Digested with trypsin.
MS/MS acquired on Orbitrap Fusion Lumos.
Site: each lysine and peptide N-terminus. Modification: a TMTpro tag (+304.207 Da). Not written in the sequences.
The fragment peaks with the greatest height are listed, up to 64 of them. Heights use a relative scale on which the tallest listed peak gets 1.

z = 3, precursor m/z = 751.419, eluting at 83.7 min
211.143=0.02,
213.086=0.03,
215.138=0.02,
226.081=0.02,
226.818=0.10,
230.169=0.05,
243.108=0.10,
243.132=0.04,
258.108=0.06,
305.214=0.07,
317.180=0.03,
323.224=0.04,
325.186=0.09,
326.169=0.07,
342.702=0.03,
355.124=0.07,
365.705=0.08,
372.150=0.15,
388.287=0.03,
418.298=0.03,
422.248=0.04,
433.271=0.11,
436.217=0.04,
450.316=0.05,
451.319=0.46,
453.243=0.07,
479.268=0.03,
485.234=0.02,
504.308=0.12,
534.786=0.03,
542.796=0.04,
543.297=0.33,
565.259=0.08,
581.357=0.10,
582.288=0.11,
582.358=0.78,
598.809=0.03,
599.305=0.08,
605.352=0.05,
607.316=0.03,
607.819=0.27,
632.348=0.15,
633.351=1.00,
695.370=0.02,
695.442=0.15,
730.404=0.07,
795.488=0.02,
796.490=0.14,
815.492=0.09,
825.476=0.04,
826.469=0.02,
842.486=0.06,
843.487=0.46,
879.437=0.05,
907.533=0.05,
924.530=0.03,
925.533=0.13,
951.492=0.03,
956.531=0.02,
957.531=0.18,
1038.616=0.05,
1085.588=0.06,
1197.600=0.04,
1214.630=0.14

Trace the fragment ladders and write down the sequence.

A precursor at m/z 751.419 with charge 3+ means a neutral mass of 2251.235 Da.

y series (read from the C-terminus; start 19.018, water plus a proton):
y1 451.319: +432.301 = K(+304.21)
y2 582.358: +131.039 = M
y3 695.442: +113.084 = L/I
y4 796.490: +101.048 = T
y5 925.533: +129.043 = E
y6 1038.616: +113.083 = L/I
Delta (MH+ - last y): 1213.63 = unidentified residues

In the b series, reading runs from the N-terminus and begins at a proton (1.007):
b1 433.271: +432.264 = Q with the terminal +304.21
b2 504.308: +71.037 = A
b3 633.351: +129.043 = E
b4 730.404: +97.053 = P
b5 843.487: +113.083 = L/I
b6 957.531: +114.044 = N
b7 1085.588: +128.057 = Q
b8 1214.630: +129.042 = E

For the matched peptide, QAEPINQEIETLMK, the calculated mass is 2251.238 Da. The steps do not tell L from I, so the letters chosen there are not shown by the ladders.

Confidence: almost certain, 99%
What each peak is: 451.319 (y(1)) | 582.358 (y(2)) | 695.442 (y(3)) | 796.490 (y(4)) | 925.533 (y(5)) | 1038.616 (y(6)) | 433.271 (b(1)) | 504.308 (b(2)) | 633.351 (b(3)) | 730.404 (b(4)) | 843.487 (b(5)) | 957.531 (b(6)) | 1085.588 (b(7)) | 1214.630 (b(8)) | 825.476 (b(5)-18) | 1197.600 (b(8)-17) | 605.352 (a(3)) | 815.492 (a(5)) | 211.143 (PI internal) | 215.138 (TL internal) | 243.108 (NQ internal) | 243.132 (EI internal) | 258.108 (QE internal) | 325.186 (PIN internal) | 372.150 (NQE internal) | 453.243 (PINQ internal) | 485.234 (INQE internal) | 582.288 (PINQE internal) | 695.370 (PINQEI internal) | 305.214 (intact tag)